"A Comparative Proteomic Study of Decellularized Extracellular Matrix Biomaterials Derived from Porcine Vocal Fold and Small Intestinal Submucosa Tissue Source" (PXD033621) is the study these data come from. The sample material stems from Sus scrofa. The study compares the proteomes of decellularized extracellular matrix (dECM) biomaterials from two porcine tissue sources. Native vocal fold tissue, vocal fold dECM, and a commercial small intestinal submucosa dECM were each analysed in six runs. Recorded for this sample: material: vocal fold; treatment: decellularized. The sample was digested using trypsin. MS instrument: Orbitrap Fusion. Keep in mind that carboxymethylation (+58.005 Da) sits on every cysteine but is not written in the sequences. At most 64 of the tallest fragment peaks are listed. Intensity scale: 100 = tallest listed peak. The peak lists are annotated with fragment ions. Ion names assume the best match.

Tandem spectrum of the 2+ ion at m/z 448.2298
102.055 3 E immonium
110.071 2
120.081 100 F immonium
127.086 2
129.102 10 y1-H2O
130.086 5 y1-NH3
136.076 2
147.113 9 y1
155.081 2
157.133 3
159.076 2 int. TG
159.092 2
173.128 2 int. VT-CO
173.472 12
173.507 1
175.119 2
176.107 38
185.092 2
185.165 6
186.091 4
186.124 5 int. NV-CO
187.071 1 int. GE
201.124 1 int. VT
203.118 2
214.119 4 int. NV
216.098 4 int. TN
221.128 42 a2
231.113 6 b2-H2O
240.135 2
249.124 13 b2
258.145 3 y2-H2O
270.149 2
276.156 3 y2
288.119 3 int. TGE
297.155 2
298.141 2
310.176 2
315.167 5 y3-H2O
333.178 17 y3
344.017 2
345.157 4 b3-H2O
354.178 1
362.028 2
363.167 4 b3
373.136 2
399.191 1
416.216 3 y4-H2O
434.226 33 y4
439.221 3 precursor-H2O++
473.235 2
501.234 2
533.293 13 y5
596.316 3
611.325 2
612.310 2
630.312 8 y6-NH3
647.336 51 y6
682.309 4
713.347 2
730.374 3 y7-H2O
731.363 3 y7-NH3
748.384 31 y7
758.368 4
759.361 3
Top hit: FTNVTGEK (confidence 99%)
Mods: none | Chemical formula: C39H62N10O14 | Theoretical neutral mass: 894.4447 Da | Error: +0.4 ppm | Share of listed intensity explained: 77% | Bond coverage: 7 of 7 | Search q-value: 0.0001 | Observed mass: 894.445 Da | Residues whose order the peaks leave open: none